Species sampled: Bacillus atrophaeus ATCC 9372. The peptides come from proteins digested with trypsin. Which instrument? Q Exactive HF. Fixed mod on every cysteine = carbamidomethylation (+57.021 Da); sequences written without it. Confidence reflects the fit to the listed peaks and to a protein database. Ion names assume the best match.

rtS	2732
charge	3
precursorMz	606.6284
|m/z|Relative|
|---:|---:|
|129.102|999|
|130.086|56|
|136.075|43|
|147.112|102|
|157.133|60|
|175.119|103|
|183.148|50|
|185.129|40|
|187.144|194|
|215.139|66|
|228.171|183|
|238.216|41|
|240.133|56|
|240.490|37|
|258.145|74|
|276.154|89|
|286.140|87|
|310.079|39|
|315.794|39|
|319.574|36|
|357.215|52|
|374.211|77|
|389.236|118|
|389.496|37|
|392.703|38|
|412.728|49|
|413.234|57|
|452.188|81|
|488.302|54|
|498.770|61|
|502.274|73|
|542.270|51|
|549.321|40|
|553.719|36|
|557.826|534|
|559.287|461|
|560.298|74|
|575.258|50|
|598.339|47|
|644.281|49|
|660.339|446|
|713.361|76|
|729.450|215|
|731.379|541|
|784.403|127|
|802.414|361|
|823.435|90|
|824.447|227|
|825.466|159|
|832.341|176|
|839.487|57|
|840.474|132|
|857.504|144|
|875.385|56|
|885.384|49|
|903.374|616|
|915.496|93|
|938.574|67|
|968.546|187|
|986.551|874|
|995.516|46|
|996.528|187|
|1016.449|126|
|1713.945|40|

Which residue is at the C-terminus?
The residue is arginine (R).

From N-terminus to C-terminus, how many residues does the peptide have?
It contains 18 residues.

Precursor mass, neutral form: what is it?
The calculation (m/z − 1.00728) × 3 returns 1816.863 Da.

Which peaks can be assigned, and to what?
175.12 y1+; 374.21 y3+; 502.27 y4+; 559.29 y5+; 660.34 y6+; 731.38 y7+; 802.41 y8+; 915.50 y9+; 986.55 y10+; 644.28 b6+; 832.34 b8+; 903.37 b9+; 452.19 b9++; 1016.45 b10+; 542.27 y5-NH3+; 713.36 y7-H2O+; 784.40 y8-H2O+; 392.70 y8-H2O++; 968.55 y10-H2O+; 885.38 b9-H2O+; 875.39 a9+; 157.13 int(AL-CO); 185.13 int(AL); 136.08 immonium Y

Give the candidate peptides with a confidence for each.
AYHGNTMGALAATGQAQR
Reliability: 99%
Competing matches: n/a

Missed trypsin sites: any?
Missed cleavages: none.

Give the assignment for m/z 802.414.
The peak at m/z 802.414 is the ion y8+, which here means the last 8 residues (AATGQAQR), charge 1+.